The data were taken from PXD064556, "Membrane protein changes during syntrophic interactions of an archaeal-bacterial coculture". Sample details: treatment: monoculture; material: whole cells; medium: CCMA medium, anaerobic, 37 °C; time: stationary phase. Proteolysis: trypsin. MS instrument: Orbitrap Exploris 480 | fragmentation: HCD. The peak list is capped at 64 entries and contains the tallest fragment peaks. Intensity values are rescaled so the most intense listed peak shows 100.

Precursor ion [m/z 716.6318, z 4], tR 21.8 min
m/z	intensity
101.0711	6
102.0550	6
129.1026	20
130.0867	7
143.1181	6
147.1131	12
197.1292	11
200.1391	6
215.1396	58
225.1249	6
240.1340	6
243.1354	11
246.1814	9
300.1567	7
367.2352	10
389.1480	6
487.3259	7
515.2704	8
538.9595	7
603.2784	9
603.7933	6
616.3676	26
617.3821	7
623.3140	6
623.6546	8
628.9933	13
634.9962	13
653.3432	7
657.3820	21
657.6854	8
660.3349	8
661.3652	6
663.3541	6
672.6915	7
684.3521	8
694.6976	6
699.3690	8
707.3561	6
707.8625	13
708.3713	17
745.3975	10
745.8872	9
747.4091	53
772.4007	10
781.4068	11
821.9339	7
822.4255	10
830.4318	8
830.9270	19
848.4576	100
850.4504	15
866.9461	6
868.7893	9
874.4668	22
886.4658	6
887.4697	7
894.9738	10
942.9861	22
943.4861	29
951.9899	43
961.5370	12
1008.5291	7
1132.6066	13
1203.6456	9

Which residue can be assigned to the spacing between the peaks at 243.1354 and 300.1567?
The gap is 57.0213, which matches glycine (G), residue mass 57.0215.

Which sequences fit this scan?
EIGIEKGSQEPKHQVAGNITMEQIVK
Estimated confidence: firm
Not ruled out: n/a

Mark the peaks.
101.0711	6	immonium Q
102.0550	6	a1
129.1026	20	y1-H2O
130.0867	7	y1-NH3
143.1181	6	?
147.1131	12	y1
197.1292	11	?
200.1391	6	?
215.1396	58	a2
225.1249	6	b2-H2O
240.1340	6	?
243.1354	11	b2
246.1814	9	y2
300.1567	7	b3
367.2352	10	?
389.1480	6	internal MEQ
487.3259	7	y4
515.2704	8	?
538.9595	7	?
603.2784	9	?
603.7933	6	?
616.3676	26	y5
617.3821	7	?
623.3140	6	?
623.6546	8	?
628.9933	13	?
634.9962	13	b18(3+)
653.3432	7	?
657.3820	21	?
657.6854	8	?
660.3349	8	?
661.3652	6	?
663.3541	6	?
672.6915	7	b19(3+)
684.3521	8	?
694.6976	6	?
699.3690	8	?
707.3561	6	?
707.8625	13	?
708.3713	17	b13-H2O(2+)
745.3975	10	?
745.8872	9	?
747.4091	53	y6
772.4007	10	b14-H2O(2+)
781.4068	11	b14(2+)
821.9339	7	b15-H2O(2+)
822.4255	10	b15-NH3(2+)
830.4318	8	?
830.9270	19	?
848.4576	100	y7
850.4504	15	?
866.9461	6	?
868.7893	9	?
874.4668	22	y24(3+)
886.4658	6	?
887.4697	7	?
894.9738	10	b17(2+)
942.9861	22	b18-H2O(2+)
943.4861	29	b18-NH3(2+)
951.9899	43	b18(2+)
961.5370	12	y8
1008.5291	7	b19(2+)
1132.6066	13	y10
1203.6456	9	y11